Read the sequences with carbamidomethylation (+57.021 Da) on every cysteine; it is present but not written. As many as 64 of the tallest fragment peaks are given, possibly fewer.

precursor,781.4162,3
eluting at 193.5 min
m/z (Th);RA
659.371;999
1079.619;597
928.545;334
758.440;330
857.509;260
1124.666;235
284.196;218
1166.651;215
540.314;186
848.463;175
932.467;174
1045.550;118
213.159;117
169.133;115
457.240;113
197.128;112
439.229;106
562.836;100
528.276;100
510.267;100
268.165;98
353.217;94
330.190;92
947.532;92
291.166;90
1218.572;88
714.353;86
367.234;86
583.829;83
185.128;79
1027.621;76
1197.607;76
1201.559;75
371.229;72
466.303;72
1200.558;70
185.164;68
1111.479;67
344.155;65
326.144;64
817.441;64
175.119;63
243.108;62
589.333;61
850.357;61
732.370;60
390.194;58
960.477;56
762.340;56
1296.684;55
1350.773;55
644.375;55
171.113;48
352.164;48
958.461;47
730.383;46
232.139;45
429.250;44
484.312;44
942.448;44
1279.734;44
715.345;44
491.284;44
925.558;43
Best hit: GGQTLAGFDLGNSPVAVVPATVSGK
Confidence: very high
Next best: n/a
Mods: none
Calculated monoisotopic mass: 2341.2278 Da
Precursor error: -0.4 ppm
Explained intensity: 56%
Backbone bonds with an ion: 14 of 24
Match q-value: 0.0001
Neutral mass: 2341.227 Da
Ion assignments: 659.371 = y7, 928.545 = y10, 758.440 = y8, 857.509 = y9, 1124.666 = y12, 169.133 = internal PV-CO, 457.240 = b5, 197.128 = internal PV, 439.229 = b5-H2O, 562.836 = y12 2+, 528.276 = b6, 510.267 = b6-H2O, 268.165 = internal PVA, 330.190 = y7 2+, 291.166 = y3, 1218.572 = b13, 714.353 = b8-H2O, 367.234 = internal PVAV, 185.128 = internal LA, 1027.621 = y11, 1201.559 = b13-H2O 13C, 466.303 = internal PVAVV, 1200.558 = b13-H2O, 344.155 = b4, 326.144 = b4-H2O, 243.108 = b3, 732.370 = b8, 960.477 = b10, 171.113 = internal LG, 715.345 = b8-NH3, 491.284 = y5
Likely also present: VLALSPGPLALQLDR [z=2] - 175.119 = y1, 213.159 = b2, 284.196 = b3, 484.312 = b5, 644.375 = y5, 1079.619 = y10, 1166.651 = y11, 1279.734 = y12, 1350.773 = y13

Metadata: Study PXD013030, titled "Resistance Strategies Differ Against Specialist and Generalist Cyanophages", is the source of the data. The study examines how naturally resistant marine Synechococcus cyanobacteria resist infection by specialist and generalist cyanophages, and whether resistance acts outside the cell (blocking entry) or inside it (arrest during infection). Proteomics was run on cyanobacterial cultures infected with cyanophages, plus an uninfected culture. Recorded for this sample: organism: Synechococcus; treatment: uninfected. The digestion used trypsin. Tandem mass spectra were obtained on Q Exactive by means of HCD fragmentation.